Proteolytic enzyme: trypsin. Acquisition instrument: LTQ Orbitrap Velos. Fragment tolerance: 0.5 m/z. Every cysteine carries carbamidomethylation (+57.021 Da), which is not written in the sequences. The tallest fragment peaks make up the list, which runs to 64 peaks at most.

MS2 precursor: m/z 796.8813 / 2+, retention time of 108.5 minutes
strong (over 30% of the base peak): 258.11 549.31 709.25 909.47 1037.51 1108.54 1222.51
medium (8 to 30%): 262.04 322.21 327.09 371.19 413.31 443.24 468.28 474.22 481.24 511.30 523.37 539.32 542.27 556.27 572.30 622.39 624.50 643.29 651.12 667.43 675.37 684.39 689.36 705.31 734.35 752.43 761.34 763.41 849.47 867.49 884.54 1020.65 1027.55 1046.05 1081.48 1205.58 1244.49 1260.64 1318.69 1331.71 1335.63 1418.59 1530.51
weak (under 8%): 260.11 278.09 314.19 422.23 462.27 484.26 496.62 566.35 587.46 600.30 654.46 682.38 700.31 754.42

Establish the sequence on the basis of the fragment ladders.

The 2+ precursor at m/z 796.8813 corresponds to a neutral mass of 1591.748 Da.

From the C-terminus, the y series, with water plus one proton (19.018) as its origin:
y2 262.04: +243.02 = possibly D + K/Q, or E + N, or G + W, or R + S
y4 462.27: +200.23 = possibly A + E, or L/I + S, or T + V
y5 549.31: +87.04 = S
y6 709.25: +159.94 = C(+57.02)
y8 909.47: +200.22 = possibly A + E, or L/I + S, or T + V
y9 1037.51: +128.04 = K/Q
y10 1108.54: +71.03 = A
y11 1222.51: +113.97 = N
y12 1335.63: +113.12 = L/I
How far from the last y ion to MH+? 257.13 = possibly A + W, or C(+57.02) + P, or E + K/Q, or R + T

Beginning at a proton (1.007), read the b ions from the N-terminus:
b2 258.11: +257.10 = possibly A + W, or C(+57.02) + P, or E + K/Q, or R + T
b3 371.19: +113.08 = L/I
b5 556.27: +185.08 = possibly A + N, or G + K/Q
b6 684.39: +128.12 = K/Q
b8 884.54: +200.15 = possibly A + E, or L/I + S, or T + V
b 1260.64: +376.10 = a gap, not read here
b 1331.71: +71.07 = A
b 1418.59: +86.88 = S
Remainder from the last b ion to MH+ minus water: 156.15 = R

b 1260.64 plus y 462.27 differs from the neutral mass plus two protons by 129.15 = E

Reading, N- to C-terminus: <257.10>LNA(K/Q)<200.15>CSEASR (unresolved stretches are given as masses). L is written for L/I.

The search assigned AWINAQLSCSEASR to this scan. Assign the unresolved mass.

The gap of 257.10 is AW, calculated 257.116.
The gap of 200.15 is LS, calculated 200.116.
Total: 1591.741 Da calculated, 1591.748 Da from the precursor.

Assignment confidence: 98%
Identified fragments:
909.47: y8
1037.51: y9
1222.51: y11
258.11: b2
549.31: y5
709.25: y6
1108.54: y10
667.43: b6-NH3
556.27: b5
684.39: b6
539.32: b5-NH3
1331.71: b12
262.04: y2
1335.63: y12
761.34: y13++
371.19: b3
884.54: b8
1418.59: b13
867.49: b8-NH3
1260.64: b11
1318.69: y12-NH3
1027.55: b9-NH3
1205.58: y11-NH3
468.28: b4-NH3
462.27: y4